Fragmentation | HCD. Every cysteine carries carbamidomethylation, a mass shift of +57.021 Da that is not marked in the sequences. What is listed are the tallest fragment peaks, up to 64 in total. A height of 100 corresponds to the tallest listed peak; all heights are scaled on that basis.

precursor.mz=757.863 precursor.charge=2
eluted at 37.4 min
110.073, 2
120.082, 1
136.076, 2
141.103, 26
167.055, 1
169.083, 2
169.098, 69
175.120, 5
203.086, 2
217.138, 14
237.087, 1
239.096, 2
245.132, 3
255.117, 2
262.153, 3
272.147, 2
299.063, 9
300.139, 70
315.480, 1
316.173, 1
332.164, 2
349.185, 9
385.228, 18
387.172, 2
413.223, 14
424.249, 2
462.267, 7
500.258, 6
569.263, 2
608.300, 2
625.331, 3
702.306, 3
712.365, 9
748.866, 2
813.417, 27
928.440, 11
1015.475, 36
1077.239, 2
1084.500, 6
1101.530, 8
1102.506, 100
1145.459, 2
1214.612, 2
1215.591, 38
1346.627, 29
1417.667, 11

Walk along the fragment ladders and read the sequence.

The neutral mass is 1513.711 Da for the 2+ precursor at m/z 757.863.

Stepping through the y ions from the C-terminus, beginning from water plus a proton (19.018):
y1 175.120: +156.102 = R
y2 262.153: +87.033 = S
y3 349.185: +87.032 = S
y4 462.267: +113.082 = L/I
y5 625.331: +163.064 = Y
y6 712.365: +87.034 = S
y7 813.417: +101.052 = T
y8 928.440: +115.023 = D
y9 1015.475: +87.035 = S
y10 1102.506: +87.031 = S
y11 1215.591: +113.085 = L/I
y12 1346.627: +131.036 = M
y13 1417.667: +71.040 = A
From the last y ion to the whole peptide (MH+): 97.05 = P

Here is the b series, read from the N-terminus and starting from a proton (1.007):
b2 169.098: +168.091 = a gap that fits A + P (order open)
b3 300.139: +131.041 = M
b4 413.223: +113.084 = L/I
b5 500.258: +87.035 = S

The spectrum is assigned to PAMISSDTSYLSSR, calculated mass 1513.708 Da. The mass differences alone cannot distinguish L from I.

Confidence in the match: high
Annotation: [(136.076, "Y immonium"), (141.103, "a_2"), (169.098, "b_2"), (175.120, "y_1"), (203.086, "internal-AM"), (217.138, "internal-MI-CO"), (245.132, "internal-MI"), (262.153, "y_2"), (272.147, "a_3"), (300.139, "b_3"), (316.173, "internal-AMI"), (332.164, "internal-MIS"), (349.185, "y_3"), (385.228, "a_4"), (413.223, "b_4"), (462.267, "y_4"), (500.258, "b_5"), (608.300, "y_11++"), (625.331, "y_5"), (712.365, "y_6"), (748.866, "prec-H2O++"), (813.417, "y_7"), (928.440, "y_8"), (1015.475, "y_9"), (1084.500, "y_10-H2O"), (1102.506, "y_10"), (1215.591, "y_11"), (1346.627, "y_12"), (1417.667, "y_13")]